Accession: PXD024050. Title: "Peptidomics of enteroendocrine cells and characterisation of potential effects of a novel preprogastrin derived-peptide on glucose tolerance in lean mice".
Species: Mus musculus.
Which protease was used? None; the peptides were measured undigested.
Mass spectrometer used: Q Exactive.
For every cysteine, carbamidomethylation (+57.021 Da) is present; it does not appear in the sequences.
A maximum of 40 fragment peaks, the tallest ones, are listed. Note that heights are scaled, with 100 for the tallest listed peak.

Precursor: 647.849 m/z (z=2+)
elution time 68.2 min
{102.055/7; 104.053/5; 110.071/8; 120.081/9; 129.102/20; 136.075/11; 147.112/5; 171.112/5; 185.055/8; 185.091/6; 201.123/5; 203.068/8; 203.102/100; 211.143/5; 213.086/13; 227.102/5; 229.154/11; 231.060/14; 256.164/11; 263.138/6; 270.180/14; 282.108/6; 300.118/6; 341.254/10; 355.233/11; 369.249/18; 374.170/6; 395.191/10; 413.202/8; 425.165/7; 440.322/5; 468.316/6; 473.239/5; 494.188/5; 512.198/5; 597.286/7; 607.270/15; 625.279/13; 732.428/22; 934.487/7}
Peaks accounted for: 171.112 b2; 185.091 y2-18; 203.102 y2; 256.164 internal GVV; 270.180 b3; 282.108 internal PDS-18; 300.118 internal PDS; 341.254 a4; 355.233 internal GVVV; 369.249 b4; 413.202 internal PDSL; 425.165 internal PDPD; 440.322 a5; 468.316 b5; 512.198 internal PDPDS; 597.286 y6-18; 625.279 internal PDPDSL
Rank 1: IGVVVPDPDSLPS [90%]
Monoisotopic mass: 1293.6816 Da | Bond coverage: 5 of 12 | Taxon: Mus musculus | Order not shown by the fragments: I1-G2, P6-L11, P12-S13